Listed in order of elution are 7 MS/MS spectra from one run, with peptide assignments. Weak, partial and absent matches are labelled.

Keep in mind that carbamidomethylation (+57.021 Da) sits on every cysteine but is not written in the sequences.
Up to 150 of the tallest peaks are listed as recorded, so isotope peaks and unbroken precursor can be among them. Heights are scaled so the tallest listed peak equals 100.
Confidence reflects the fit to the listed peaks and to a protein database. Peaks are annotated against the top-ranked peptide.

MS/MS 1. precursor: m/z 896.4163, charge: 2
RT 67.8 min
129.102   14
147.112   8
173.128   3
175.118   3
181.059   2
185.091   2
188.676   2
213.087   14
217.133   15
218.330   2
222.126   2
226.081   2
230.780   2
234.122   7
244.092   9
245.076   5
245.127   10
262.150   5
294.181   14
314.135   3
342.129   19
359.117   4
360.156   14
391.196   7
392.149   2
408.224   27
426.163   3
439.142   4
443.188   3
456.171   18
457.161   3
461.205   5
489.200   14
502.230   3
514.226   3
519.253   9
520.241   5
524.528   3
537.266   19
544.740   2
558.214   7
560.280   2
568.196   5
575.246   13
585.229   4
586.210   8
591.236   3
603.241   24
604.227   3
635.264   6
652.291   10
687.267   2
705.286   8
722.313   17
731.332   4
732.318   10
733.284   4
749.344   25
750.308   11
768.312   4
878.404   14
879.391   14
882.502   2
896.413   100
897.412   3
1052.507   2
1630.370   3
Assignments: no assignments
Best match: none found

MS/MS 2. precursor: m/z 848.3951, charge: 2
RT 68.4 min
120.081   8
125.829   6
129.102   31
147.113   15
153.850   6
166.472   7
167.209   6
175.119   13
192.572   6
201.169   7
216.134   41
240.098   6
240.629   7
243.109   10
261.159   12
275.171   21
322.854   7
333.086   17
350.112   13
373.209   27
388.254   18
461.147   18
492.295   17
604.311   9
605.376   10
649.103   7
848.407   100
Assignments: no assignments
Best match: unknown

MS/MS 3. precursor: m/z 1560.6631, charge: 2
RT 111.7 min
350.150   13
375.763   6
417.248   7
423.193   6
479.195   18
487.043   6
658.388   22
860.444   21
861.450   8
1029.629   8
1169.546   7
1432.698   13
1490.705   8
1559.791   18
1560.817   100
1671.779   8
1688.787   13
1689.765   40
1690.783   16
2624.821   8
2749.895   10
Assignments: no assignments
Best match: not identified

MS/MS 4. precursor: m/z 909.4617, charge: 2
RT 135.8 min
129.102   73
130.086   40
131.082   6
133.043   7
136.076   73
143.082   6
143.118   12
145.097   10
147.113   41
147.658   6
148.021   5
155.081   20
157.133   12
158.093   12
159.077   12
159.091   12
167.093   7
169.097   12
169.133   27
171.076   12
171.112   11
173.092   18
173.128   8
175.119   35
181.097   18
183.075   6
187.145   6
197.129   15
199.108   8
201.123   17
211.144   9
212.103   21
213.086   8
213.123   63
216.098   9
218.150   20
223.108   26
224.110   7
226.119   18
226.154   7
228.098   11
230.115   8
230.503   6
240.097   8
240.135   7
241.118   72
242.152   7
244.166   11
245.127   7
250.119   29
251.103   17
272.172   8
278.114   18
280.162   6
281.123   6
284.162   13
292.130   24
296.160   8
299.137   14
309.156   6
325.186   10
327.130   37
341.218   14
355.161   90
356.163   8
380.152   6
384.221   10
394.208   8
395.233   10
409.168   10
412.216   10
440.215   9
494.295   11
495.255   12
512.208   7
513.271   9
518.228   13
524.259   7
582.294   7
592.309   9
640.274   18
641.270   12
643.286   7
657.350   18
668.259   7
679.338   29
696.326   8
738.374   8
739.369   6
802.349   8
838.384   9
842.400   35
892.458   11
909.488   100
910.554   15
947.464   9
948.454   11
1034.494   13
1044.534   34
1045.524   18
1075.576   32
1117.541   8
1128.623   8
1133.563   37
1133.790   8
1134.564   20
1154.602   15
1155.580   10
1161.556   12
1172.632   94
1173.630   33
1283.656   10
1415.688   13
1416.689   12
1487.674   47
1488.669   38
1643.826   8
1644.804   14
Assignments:
y1 175.119
y9 1034.494
y10 1133.563
b2 171.112
b3 242.152
b4 341.218
b14 1415.688
b16 1643.826
y1-NH3 158.093
a2 143.118
y10 isotope 1134.564
b14 isotope 1416.689
Best match: VAAVQDTVAAM[Oxidation]RDAVER
Confidence: very low

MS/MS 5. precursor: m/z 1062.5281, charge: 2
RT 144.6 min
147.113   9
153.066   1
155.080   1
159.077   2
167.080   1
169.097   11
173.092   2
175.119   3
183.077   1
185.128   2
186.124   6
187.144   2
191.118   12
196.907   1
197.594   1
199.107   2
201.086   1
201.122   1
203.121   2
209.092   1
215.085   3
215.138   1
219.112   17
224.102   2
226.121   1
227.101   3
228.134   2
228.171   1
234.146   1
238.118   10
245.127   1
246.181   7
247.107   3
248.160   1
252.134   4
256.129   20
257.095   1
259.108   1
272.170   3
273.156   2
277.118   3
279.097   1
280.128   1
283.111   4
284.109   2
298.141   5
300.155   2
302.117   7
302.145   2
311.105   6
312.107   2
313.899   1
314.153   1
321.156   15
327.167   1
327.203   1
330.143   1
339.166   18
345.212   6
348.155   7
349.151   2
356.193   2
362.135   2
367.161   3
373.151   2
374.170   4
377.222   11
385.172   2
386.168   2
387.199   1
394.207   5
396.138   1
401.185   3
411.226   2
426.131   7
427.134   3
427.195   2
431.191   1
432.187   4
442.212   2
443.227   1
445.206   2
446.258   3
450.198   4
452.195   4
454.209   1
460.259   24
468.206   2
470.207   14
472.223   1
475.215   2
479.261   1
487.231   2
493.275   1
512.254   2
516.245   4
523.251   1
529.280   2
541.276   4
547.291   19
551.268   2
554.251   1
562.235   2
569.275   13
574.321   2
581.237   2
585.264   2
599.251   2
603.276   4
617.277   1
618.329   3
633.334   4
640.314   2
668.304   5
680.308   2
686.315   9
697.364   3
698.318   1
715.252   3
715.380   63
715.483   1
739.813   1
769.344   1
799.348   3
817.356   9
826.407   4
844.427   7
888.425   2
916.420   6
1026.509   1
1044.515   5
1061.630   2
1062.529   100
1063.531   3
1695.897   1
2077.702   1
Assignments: no assignments
Best match: not identified

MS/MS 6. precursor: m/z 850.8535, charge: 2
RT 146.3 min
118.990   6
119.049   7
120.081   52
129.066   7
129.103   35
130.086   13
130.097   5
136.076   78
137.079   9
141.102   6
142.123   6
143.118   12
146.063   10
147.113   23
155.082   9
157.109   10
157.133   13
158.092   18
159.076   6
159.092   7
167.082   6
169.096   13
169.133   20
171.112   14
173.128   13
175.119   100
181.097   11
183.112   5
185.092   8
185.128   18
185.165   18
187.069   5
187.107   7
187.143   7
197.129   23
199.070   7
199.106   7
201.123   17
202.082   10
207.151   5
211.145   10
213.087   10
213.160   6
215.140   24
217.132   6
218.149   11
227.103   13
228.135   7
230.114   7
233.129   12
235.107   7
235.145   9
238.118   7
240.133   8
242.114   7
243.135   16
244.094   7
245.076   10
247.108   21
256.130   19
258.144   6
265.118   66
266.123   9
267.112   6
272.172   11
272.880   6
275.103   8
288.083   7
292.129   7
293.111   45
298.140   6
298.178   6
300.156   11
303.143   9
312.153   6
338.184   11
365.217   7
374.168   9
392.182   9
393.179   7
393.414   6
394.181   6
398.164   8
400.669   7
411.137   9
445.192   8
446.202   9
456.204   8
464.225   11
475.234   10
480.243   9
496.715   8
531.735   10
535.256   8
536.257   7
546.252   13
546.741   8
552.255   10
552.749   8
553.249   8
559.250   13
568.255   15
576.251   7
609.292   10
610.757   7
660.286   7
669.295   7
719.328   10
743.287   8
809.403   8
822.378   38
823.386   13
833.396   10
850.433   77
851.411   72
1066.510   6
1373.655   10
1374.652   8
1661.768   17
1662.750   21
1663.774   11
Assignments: no assignments
Best match: unassigned

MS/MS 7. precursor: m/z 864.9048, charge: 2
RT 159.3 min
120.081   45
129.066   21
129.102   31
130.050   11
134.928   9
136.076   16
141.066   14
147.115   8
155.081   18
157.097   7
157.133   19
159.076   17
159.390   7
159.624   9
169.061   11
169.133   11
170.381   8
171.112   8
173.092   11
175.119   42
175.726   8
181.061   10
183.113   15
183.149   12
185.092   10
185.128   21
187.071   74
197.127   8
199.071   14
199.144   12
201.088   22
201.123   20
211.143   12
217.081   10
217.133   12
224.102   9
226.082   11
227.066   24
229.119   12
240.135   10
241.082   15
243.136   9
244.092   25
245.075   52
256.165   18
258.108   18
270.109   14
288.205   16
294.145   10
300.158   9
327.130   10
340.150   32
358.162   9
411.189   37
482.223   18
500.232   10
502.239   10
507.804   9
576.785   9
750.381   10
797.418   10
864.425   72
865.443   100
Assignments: no assignments
Best match: unidentified

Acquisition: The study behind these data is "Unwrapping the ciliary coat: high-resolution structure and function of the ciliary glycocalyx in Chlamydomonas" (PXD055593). Species of origin: Chlamydomonas reinhardtii. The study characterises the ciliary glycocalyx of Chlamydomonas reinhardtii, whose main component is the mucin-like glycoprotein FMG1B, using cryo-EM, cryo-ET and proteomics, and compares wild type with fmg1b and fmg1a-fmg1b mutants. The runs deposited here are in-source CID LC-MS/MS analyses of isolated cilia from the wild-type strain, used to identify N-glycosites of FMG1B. Recorded for this sample: strain: M32; genotype: wild type; material: isolated cilia. The sample was digested using trypsin. Mass spectrometer Q Exactive HF, fragmentation HCD.